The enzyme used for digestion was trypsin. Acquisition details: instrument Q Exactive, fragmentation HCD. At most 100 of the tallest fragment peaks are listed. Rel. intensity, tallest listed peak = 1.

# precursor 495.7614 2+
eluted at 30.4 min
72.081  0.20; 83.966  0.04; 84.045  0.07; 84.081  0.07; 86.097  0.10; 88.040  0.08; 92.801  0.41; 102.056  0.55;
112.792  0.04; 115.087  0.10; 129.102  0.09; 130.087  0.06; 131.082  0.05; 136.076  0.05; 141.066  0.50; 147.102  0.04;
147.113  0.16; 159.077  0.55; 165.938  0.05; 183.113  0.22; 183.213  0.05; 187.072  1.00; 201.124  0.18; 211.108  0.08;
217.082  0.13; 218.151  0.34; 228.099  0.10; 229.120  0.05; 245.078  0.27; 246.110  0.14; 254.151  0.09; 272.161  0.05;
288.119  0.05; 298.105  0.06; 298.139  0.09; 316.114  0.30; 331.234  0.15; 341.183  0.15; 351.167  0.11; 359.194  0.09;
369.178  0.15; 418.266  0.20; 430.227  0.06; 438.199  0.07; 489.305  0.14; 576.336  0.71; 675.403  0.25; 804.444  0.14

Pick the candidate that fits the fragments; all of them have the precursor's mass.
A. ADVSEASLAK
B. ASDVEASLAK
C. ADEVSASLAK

C, ADEVSASLAK.

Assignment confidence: 99%
Ion assignments: 72.08 [immonium V], 84.05 [immonium E-18], 84.08 [immonium K-17], 86.10 [immonium L/I], 88.04 [immonium D], 102.06 [immonium E], 129.10 [y1-18], 130.09 [y1-17], 147.11 [y1], 159.08 [a2], 187.07 [b2], 201.12 [y2-17], 211.11 [internal EV-18], 217.08 [internal DE-28], 218.15 [y2], 228.10 [internal SAS-18], 229.12 [internal EV], 245.08 [internal DE], 246.11 [internal SAS], 254.15 [internal ASL-18], 272.16 [internal ASL], 288.12 [a3], 298.11 [b3-18], 316.11 [b3], 331.23 [y3], 359.19 [internal SASL], 418.27 [y4], 489.31 [y5], 576.34 [y6], 675.40 [y7], 804.44 [y8]